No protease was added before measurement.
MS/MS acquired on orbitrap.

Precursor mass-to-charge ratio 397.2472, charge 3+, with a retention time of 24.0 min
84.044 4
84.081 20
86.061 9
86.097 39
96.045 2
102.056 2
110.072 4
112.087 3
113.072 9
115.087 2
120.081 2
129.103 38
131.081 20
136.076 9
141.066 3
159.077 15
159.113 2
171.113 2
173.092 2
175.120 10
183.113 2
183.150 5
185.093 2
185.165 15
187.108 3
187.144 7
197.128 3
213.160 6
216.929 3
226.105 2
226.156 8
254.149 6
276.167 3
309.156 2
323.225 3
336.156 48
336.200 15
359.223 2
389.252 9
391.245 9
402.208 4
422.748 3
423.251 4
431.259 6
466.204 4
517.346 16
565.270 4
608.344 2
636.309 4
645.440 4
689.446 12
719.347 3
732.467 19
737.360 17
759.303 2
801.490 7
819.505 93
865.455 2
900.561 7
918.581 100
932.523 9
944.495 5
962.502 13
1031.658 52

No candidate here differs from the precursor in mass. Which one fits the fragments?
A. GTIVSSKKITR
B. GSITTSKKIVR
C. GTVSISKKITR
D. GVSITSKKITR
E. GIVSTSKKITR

Candidate A. b and y ion matches: 12 for A, 1 for B, 10 for C, 8 for D and 9 for E.

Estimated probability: 99%
Ion assignments: 175.120 is y1+; 276.167 is y2+; 389.252 is y3+; 517.346 is y4+; 645.440 is y5+; 323.225 is y5++; 732.467 is y6+; 819.505 is y7+; 918.581 is y8+; 1031.658 is y9+; 159.077 is b2+; 801.490 is b8+; 900.561 is y8-H2O+; 141.066 is b2-H2O+; 254.149 is b3-H2O+; 131.081 is a2+; 391.245 is precursor-H2O+++; 159.113 is internal-VS-CO; 185.165 is internal-IV-CO; 187.108 is internal-VS; 213.160 is internal-IV; 431.259 is internal-SSKK; 84.081 is Imm-K-NH3; 86.097 is Imm-L/I; 112.087 is Imm-R-NH3
Probably mixed in: KVPKTAENFR, 3+, precursor 397.23. Ions: 565.270 is y4+; 636.309 is y5+; 737.360 is y6+; 865.455 is y7+; 962.502 is y8+